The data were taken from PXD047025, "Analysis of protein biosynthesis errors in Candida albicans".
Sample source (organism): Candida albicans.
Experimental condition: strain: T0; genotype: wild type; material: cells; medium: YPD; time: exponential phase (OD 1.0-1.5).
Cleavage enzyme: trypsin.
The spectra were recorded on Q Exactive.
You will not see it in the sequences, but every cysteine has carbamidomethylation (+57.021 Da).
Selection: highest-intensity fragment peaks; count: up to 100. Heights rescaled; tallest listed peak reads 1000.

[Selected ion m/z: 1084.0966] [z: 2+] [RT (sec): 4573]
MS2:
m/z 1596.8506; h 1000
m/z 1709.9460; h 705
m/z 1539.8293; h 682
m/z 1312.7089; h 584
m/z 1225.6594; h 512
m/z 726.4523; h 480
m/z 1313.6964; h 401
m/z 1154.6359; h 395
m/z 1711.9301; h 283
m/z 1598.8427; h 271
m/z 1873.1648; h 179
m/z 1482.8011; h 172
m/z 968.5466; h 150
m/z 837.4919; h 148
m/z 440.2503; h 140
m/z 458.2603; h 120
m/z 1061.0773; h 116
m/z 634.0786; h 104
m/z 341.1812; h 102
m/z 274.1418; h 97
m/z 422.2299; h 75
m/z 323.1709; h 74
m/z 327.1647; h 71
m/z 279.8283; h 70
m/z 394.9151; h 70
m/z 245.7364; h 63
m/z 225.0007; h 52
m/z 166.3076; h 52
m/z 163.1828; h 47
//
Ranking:
#1 IASSVIGGGLSAWNQPIEVIR 0.99
Modifications: none
Monoisotopic mass: 2166.1797 Da
Error: -0.5 ppm
Explained intensity: 79%
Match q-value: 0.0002
Protein match: Mitochondrial thiamine pyrophosphate carrier 1 (YHM2, Q59NH3)
Position in protein: 211-231
Observed mass: 2166.179 Da
Order not shown by the fragments: I1-V5, G9-L10, P16-R21
Ions assigned: [(1596.8506, "y15"), (1709.9460, "y16"), (1539.8293, "y14"), (1312.7089, "y11"), (1225.6594, "y10"), (726.4523, "y6"), (1313.6964, "b14"), (1154.6359, "y9"), (1482.8011, "y13"), (968.5466, "y8"), (837.4919, "b10-H2O"), (440.2503, "b5-H2O"), (458.2603, "b5"), (341.1812, "b4-H2O"), (274.1418, "internal SSV")]